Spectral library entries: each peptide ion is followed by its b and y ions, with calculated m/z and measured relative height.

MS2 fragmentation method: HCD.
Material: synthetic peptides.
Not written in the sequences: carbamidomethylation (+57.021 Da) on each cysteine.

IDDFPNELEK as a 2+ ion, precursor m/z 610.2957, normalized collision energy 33
	147.113 9% y1
	229.118 30% b2
	276.155 5% y2
	344.145 46% b3
	365.193 5% y6++
	389.239 10% y3
	438.727 1% y7++
	518.282 7% y4
	632.325 7% y5
	729.378 100% y6
	831.352 2% b7
	876.446 29% y7
	991.473 32% y8
	1106.500 45% y9

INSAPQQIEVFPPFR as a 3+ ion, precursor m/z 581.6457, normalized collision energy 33
	175.119 23% y1
	210.124 1% y3++
	228.134 17% b2
	258.650 25% y4++
	315.166 81% b3
	322.187 1% y2
	332.184 2% y5++
	386.203 16% b4
	419.240 21% y3
	483.256 3% b5
	516.293 100% y4
	611.315 9% b6
	663.361 60% y5
	679.367 1% y11++
	739.373 18% b7
	762.430 52% y6
	852.457 3% b8
	891.472 68% y7
	981.500 6% b9
	1004.556 20% y8
	1132.615 8% y9

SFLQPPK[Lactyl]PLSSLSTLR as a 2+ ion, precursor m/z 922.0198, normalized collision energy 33
	175.119 12% y1
	235.108 40% b2
	288.203 2% y2
	348.192 12% b3
	476.250 2% b4
	476.283 2% y4
	587.346 4% y10++
	635.872 11% y11++
	676.399 4% y6
	684.398 100% y12++
	763.431 6% y7
	973.568 45% y9
	1173.684 4% y10
	1270.737 21% y11
	1367.789 92% y12

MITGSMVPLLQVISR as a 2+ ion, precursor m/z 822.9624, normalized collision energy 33
	175.119 5% y1
	245.132 7% b2
	262.151 2% y2
	346.180 3% b3
	375.235 2% y3
	403.201 1% b4
	463.295 3% y8++
	474.303 3% y4
	490.233 2% b5
	602.362 4% y5
	621.273 2% b6
	715.446 3% y6
	720.342 1% b7
	828.530 2% y7
	925.583 100% y8
	1024.651 18% y9
	1155.692 11% y10
	1242.724 7% y11
	1299.745 12% y12
	1383.774 1% b13
	1400.793 22% y13

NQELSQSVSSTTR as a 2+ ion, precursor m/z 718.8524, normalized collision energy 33
	175.119 100% y1
	243.109 79% b2
	276.167 15% y2
	372.151 33% b3
	551.278 25% y5
	737.379 16% y7
	865.437 12% y8
	952.469 41% y9

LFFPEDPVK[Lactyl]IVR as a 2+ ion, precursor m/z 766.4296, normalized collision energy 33
	175.119 19% y1
	261.160 47% b2
	274.187 3% y2
	387.271 4% y3
	392.258 5% y6++
	408.228 3% b3
	449.771 1% y7++
	562.819 44% y9++
	587.388 5% y4
	636.353 11% y10++
	686.456 2% y5
	783.509 88% y6
	898.536 35% y7
	1027.578 21% y8
	1124.631 100% y9
	1271.699 15% y10

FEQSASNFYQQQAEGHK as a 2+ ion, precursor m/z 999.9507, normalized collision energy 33
	147.113 8% y1
	277.118 74% b2
	284.172 21% y2
	341.193 59% y3
	405.177 47% b3
	470.236 24% y4
	492.209 17% b4
	541.273 57% y5
	563.246 11% b5
	669.331 30% y6
	797.390 36% y7
	925.449 49% y8
	1088.512 100% y9
	1235.580 62% y10
	1349.623 45% y11
	1436.655 86% y12
	1507.692 44% y13
	1594.724 41% y14

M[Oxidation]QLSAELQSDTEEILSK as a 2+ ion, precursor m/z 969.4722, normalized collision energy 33
	147.113 19% y1
	234.145 34% y2
	276.101 100% b2
	347.229 29% y3
	389.185 68% b3
	460.313 17% y4
	476.217 14% b4
	547.254 8% b5
	589.356 13% y5
	676.297 21% b6
	718.398 6% y6
	789.381 11% b7
	819.446 8% y7
	1021.505 27% y9
	1149.563 16% y10
	1262.647 29% y11
	1391.690 7% y12
	1549.759 13% y14

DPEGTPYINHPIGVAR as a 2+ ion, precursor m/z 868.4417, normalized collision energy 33
	175.119 13% y1
	213.087 10% b2
	246.156 6% y2
	342.130 10% b3
	345.224 2% y3
	399.151 10% b4
	402.246 9% y4
	432.246 1% y8++
	488.788 2% y9++
	500.199 17% b5
	515.330 3% y5
	570.320 4% y10++
	612.383 50% y6
	618.846 34% y11++
	669.370 3% y12++
	697.881 2% y13++
	749.442 19% y7
	760.315 2% b7
	762.402 1% y14++
	810.928 10% y15++
	863.485 29% y8
	873.399 1% b8
	976.569 14% y9
	1124.501 3% b10
	1139.632 10% y10
	1236.685 100% y11
	1334.638 1% b12
	1337.732 5% y12
	1394.754 13% y13
	1490.727 2% b14
	1523.797 4% y14
	1561.765 2% b15

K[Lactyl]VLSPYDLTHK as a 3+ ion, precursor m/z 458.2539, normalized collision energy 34
	147.113 36% y1
	249.655 8% y4++
	284.172 56% y2
	300.192 60% b2
	385.219 38% y3
	413.276 30% b3
	437.227 36% y7++
	480.743 7% y8++
	498.303 32% y4
	500.308 58% b4
	597.361 11% b5
	613.330 75% y5
	760.424 100% b6
	776.394 36% y6
	873.446 21% y7
	875.451 8% b7
	960.479 8% y8

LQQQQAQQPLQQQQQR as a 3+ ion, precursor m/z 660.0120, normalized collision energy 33
	175.119 54% y1
	242.150 24% b2
	303.178 10% y2
	370.208 16% b3
	498.267 13% b4
	513.278 23% y8++
	559.295 25% y4
	626.326 12% b5
	687.353 31% y5
	697.363 9% b6
	815.412 52% y6
	825.421 15% b7
	928.496 17% y7
	953.480 13% b8
	1025.549 100% y8

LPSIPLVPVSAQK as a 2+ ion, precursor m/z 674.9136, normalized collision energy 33
	147.113 2% y1
	211.144 22% b2
	275.171 2% y2
	298.176 42% b3
	315.184 1% y6++
	346.208 2% y3
	364.719 1% y7++
	411.260 8% b4
	433.241 9% y4
	469.787 6% y9++
	508.313 1% b5
	526.329 1% y10++
	532.309 1% y5
	618.372 2% y12++
	621.397 1% b6
	629.362 61% y6
	720.465 1% b7
	728.430 11% y7
	841.514 5% y8
	916.587 1% b9
	938.567 100% y9
	1051.651 3% y10
	1138.683 8% y11
	1235.736 1% y12

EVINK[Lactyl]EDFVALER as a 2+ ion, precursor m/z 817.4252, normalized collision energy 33
	175.119 31% y1
	229.118 56% b2
	304.162 20% y2
	342.202 8% b3
	393.206 3% b6++
	417.246 20% y3
	456.245 5% b4
	488.283 40% y4
	587.351 20% y5
	589.806 4% y9++
	646.828 3% y10++
	656.361 6% b5
	734.420 44% y6
	849.446 59% y7
	978.489 100% y8
	1178.605 49% y9
	1292.648 71% y10
	1405.732 25% y11

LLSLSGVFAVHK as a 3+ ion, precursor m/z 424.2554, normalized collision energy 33
	147.113 21% y1
	227.175 16% b2
	284.172 100% y2
	301.176 8% y5++
	314.207 7% b3
	383.240 29% y3
	422.737 7% y8++
	454.277 46% y4
	601.346 87% y5
	700.414 11% y6
	757.436 30% y7
	844.468 89% y8
	957.552 10% y9